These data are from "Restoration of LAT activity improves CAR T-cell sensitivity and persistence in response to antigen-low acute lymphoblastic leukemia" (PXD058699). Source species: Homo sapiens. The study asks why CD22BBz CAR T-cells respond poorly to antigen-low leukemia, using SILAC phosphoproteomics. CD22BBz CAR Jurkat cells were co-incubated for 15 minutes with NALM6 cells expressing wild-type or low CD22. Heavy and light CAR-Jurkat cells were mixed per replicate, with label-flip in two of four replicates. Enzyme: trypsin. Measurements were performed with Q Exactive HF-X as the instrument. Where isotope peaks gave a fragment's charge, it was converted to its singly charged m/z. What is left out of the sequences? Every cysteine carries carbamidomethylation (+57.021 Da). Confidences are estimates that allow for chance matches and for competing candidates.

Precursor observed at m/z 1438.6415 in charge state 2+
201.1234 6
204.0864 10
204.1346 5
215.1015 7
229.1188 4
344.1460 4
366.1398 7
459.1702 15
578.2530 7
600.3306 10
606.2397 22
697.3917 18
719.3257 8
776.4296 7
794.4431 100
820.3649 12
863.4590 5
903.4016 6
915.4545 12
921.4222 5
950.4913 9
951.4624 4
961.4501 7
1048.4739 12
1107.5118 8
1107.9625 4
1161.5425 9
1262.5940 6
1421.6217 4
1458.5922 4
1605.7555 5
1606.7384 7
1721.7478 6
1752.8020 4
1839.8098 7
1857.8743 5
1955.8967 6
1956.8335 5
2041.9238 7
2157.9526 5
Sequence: DVEDFITTSFDSQETLSS(ph)PPPGLEGK (99%)
Mods: phosphorylation on S18
Chemical formula: C122H187N28O50P
Calculated mass: 2875.2688 Da
Mass error: -0.1 ppm
Share of listed intensity explained: 78%
Protein's organism: Homo sapiens
Peak assignments: 204.1346 y2; 600.3306 y6; 697.3917 y7; 794.4431 y8; 961.4501 y9; 1048.4739 y10; 1161.5425 y11; 1262.5940 y12; 1606.7384 y15; 1721.7478 y16; 1955.8967 y18; 2157.9526 y20; 215.1015 b2; 344.1460 b3; 459.1702 b4; 606.2397 b5; 719.3257 b6; 820.3649 b7; 921.4222 b8; 776.4296 y8-H2O; 863.4590 y9-H3PO4; 950.4913 y10-H3PO4; 1857.8743 y18-H3PO4; 903.4016 b8-H2O; 201.1234 LS internal; 229.1188 VE internal